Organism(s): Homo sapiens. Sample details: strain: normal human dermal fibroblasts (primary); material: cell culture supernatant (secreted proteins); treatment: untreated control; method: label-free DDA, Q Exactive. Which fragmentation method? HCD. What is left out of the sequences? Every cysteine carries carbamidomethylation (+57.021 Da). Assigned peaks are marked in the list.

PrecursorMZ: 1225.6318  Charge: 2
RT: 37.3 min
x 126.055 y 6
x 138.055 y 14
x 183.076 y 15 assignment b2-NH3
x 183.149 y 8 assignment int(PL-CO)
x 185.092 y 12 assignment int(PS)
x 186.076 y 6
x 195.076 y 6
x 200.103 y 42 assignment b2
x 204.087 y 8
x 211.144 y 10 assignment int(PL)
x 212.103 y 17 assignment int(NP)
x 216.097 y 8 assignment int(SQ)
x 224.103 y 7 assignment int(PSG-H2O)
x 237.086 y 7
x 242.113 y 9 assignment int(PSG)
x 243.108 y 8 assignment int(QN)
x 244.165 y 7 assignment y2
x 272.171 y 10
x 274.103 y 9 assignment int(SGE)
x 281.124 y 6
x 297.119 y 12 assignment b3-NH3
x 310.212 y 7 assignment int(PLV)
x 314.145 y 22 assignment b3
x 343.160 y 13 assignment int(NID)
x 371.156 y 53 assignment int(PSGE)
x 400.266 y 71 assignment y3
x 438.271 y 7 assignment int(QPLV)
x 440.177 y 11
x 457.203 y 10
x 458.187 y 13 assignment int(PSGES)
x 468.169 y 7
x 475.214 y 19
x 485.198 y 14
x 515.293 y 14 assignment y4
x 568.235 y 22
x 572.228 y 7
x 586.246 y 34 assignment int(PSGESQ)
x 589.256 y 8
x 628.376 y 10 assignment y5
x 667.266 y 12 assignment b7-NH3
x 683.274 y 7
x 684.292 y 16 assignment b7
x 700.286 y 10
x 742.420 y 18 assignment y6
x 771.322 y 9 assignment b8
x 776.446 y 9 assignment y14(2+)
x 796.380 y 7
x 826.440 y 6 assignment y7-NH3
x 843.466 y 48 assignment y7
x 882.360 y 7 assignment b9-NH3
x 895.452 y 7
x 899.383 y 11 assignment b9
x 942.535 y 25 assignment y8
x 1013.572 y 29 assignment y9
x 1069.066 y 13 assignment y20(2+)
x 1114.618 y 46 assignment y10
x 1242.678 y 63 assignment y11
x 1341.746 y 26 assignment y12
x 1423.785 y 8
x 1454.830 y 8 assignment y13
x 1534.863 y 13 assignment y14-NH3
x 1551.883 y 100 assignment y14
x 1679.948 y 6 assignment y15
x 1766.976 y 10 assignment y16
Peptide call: AQNPSGESQPLVQTAVTNIDRPK
Reliability: 99%
Modified residues: none; Elemental formula: C103H172N32O37; Precursor mass error: -2.9 ppm; Matched intensity: 82%; Backbone bonds with an ion: 17 of 22; Precursor neutral mass: 2449.249 Da; Order not fixed by the main ion series: A1-Q2, P4-E7, P22-K23